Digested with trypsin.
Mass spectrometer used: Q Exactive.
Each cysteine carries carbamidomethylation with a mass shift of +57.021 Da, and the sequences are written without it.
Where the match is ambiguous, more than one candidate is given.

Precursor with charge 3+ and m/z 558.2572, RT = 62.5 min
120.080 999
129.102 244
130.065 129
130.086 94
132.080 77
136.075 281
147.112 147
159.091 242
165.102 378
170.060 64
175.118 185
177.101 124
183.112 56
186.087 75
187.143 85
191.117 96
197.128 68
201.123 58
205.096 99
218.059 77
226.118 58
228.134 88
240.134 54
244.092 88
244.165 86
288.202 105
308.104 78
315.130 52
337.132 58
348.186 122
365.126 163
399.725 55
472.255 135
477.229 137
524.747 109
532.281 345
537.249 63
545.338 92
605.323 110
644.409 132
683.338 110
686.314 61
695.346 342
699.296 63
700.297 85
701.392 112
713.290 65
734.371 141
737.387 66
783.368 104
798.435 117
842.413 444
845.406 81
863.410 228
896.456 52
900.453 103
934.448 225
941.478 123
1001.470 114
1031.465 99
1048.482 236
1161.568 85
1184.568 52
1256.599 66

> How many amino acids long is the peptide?
Number of residues: 15.

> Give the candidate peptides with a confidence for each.
FCGFLNAEEKEGSGK
Reliability: secure, 99%

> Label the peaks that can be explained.
immonium F 120.08; y1-H2O+ 129.10; y1-NH3+ 130.09; y1+ 147.11; b2+ 308.10; int. NAE 315.13; a3+ 337.13; y4+ 348.19; b3+ 365.13; y5+ 477.23; y10++ 524.75; y6+ 605.32; y13++ 683.34; y7+ 734.37; y8-H2O+ 845.41; y8+ 863.41; y9+ 934.45; y10-NH3+ 1031.47; y10+ 1048.48; y11+ 1161.57

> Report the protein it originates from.
Pleckstrin homology domain-containing family A member 1 (MEDL_1645, A0A8S3PTU4), residues 10 to 24.